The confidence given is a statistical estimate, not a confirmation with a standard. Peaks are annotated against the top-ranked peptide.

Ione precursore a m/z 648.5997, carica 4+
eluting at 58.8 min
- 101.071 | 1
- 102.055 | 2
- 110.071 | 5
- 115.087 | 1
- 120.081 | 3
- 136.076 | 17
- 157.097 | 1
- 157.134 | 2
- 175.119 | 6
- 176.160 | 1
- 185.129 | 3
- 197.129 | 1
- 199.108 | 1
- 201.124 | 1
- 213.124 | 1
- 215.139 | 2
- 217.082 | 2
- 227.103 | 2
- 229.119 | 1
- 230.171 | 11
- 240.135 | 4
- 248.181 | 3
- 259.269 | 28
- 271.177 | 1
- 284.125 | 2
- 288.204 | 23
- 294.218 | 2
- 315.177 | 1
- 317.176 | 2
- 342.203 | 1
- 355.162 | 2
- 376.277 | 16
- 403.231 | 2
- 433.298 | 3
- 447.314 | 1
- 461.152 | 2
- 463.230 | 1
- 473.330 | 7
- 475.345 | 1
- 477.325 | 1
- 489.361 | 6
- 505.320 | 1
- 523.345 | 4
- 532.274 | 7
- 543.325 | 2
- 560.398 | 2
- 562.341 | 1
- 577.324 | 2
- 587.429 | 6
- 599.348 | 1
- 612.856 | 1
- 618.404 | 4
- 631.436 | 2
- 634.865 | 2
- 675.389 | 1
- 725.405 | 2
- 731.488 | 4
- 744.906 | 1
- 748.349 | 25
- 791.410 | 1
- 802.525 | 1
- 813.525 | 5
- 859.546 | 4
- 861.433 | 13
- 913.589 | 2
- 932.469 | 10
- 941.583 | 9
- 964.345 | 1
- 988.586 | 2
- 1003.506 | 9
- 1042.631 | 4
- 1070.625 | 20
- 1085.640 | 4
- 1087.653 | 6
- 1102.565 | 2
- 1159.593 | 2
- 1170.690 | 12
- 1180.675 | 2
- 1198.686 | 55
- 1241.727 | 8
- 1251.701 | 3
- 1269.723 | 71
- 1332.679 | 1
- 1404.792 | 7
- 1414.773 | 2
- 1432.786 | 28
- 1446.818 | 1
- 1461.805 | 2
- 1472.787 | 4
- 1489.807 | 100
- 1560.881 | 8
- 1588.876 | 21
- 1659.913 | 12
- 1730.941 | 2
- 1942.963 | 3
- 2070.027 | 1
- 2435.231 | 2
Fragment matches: 175.119 y1 | 288.204 y2 | 403.231 y3 | 532.274 y4 | 748.349 y6 | 861.433 y7 | 932.469 y8 | 1003.506 y9 | 1102.565 y10 | 1159.593 y11 | 587.429 b1 | 294.218 b1^2 | 813.525 b3 | 941.583 b4 | 1070.625 b5 | 1198.686 b6 | 1269.723 b7 | 1432.786 b8 | 1489.807 b9 | 1588.876 b10 | 1659.913 b11 | 1730.941 b12 | 271.177 y2-NH3 | 1180.675 b6-H2O | 1251.701 b7-H2O | 1414.773 b8-H2O | 1472.787 b9-NH3 | 913.589 a4 | 1042.631 a5 | 1170.690 a6 | 1241.727 a7 | 1404.792 a8 | 1461.805 a9 | 1560.881 a10 | 157.097 internal GV | 157.134 internal AI-CO | 185.129 internal AI | 197.129 internal IT-H2O | 199.108 internal PE-CO | 201.124 internal DL-CO | 215.139 internal IT | 217.082 internal TD | 227.103 internal PE | 229.119 internal DL | 355.162 internal PEQ | 461.152 internal TDED | 101.071 imm. Q | 102.055 imm. E | 136.076 imm. Y | 230.171 intact tag
ID: (+229.16)-K(+229.16)PEQEQAYGVAAITDEDLR
Confidence: firm
Modifications: a TMT 6/10/11-plex tag on the N-terminus and a TMT 6/10/11-plex tag on K1 | Error: +2.0 ppm | Bonds covered: 16 of 18 | Protein: D-alanine aminotransferase (dat, O07597) | Location: 119-137 | Protein's organism: Bacillus subtilis | Order not shown by the fragments: P2-E3, T14-D15

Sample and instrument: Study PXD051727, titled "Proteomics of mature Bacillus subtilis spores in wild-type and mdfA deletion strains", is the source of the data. The sample is from Bacillus subtilis PY79. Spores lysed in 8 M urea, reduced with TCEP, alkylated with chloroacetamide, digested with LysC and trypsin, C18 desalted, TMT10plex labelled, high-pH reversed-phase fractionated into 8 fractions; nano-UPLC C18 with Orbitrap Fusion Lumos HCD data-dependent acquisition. Sample conditions: strain: PY79; material: mature spores; extract: high pH reversed-phase peptide fraction; fraction: 2. The sample was digested using trypsin.